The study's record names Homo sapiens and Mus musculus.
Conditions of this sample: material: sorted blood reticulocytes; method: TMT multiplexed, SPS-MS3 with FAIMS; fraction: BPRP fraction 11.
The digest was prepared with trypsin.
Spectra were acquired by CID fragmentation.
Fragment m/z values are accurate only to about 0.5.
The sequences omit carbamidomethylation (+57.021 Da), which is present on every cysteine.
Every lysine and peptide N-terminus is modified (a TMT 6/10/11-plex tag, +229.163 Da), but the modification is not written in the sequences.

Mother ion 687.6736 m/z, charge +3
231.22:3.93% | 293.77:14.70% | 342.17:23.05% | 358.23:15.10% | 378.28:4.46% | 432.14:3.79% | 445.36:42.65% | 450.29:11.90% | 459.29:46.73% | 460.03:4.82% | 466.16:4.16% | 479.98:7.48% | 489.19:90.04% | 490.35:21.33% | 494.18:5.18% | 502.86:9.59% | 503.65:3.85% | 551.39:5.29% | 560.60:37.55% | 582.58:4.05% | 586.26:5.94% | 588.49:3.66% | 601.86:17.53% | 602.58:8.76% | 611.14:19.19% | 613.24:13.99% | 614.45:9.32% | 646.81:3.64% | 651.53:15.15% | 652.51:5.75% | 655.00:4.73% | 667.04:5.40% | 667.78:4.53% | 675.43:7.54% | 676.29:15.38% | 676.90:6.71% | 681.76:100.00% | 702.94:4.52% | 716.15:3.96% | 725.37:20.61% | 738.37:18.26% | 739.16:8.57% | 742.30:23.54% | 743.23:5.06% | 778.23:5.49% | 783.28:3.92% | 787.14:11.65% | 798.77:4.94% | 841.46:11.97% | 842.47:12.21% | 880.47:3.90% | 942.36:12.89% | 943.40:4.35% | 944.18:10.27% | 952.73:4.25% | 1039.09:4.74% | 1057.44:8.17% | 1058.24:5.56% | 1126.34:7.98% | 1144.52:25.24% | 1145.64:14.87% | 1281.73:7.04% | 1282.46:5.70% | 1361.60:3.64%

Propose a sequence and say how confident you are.
QMPPPHSDTVEFYQR [99%]

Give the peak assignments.
681.76: p-H2O+++ | 489.19: b2 | 459.29: b6++ | 560.60: b8++ | 1144.52: y9 | 742.30: y5 | 342.17: b4++ | 490.35: b2 iso1 | 611.14: b9++ | 738.37: y12++ | 601.86: b9-H2O++ | 651.53: b10-H2O++ | 358.23: b1 | 1145.64: y9 iso1 | 293.77: b3++ | 613.24: y4 | 942.36: y7 | 841.46: y6 | 787.14: y13++ | 944.18: b14++ | 502.86: b7++ | 1057.44: y8 | 586.26: b3 | 1058.24: y8 iso1 | 551.39: b8-H2O++ | 743.23: y5 iso1 | 943.40: y7 iso1 | 466.16: y3 | 1361.60: y11-NH3